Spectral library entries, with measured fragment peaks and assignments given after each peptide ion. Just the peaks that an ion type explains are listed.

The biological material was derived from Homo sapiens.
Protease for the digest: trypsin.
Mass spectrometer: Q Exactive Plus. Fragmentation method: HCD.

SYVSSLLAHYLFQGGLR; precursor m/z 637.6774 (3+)
101.071	32	imm. Q
110.071	128	imm. H
120.081	227	imm. F
136.076	211	imm. Y
143.117	32	GL-CO internal
171.113	31	GL internal
173.128	47	SL-CO internal
175.119	91	y1
187.108	24	VS internal
199.180	51	LL-CO internal
201.123	62	SL internal
209.103	45	AH internal
223.107	999	a2
227.175	33	LL internal
235.142	30	YV-CO internal
251.102	314	b2
263.140	23	YV internal
270.144	73	SSL-H2O internal
288.155	67	SSL internal
350.169	30	b3
372.168	26	AHY internal
401.240	29	SSLL internal
402.245	46	y4
530.301	51	y5
545.795	106	y9++
581.316	27	y10++
677.375	139	y6
781.425	136	y14++
790.455	168	y7
830.957	64	y15++
953.517	241	y8
1090.573	185	y9
1161.613	167	y10
1274.678	37	y11
Probability correct: 0.99

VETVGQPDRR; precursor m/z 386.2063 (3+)
101.071	153	imm. Q
102.055	265	imm. E
112.087	132	imm. R-NH3
166.114	222	y2++
175.119	650	y1
185.091	55	PD-CO internal
186.087	145	GQ internal
201.123	999	a2
213.087	174	PD internal
229.118	291	b2
231.097	61	ET internal
258.144	51	TVG internal
263.148	55	y4-H2O++
272.152	83	y4++
285.155	79	VGQ internal
312.155	76	b3-H2O
313.209	128	y2-H2O
314.191	117	y2-NH3
331.219	488	y2
364.693	282	y6++
414.227	257	y7++
464.751	937	y8++
520.267	304	y9-H2O++
525.288	109	y4-H2O
526.274	315	y4-NH3
529.272	441	y9++
543.299	97	y4
710.372	71	y6-H2O
728.377	90	y6
Probability correct: 0.99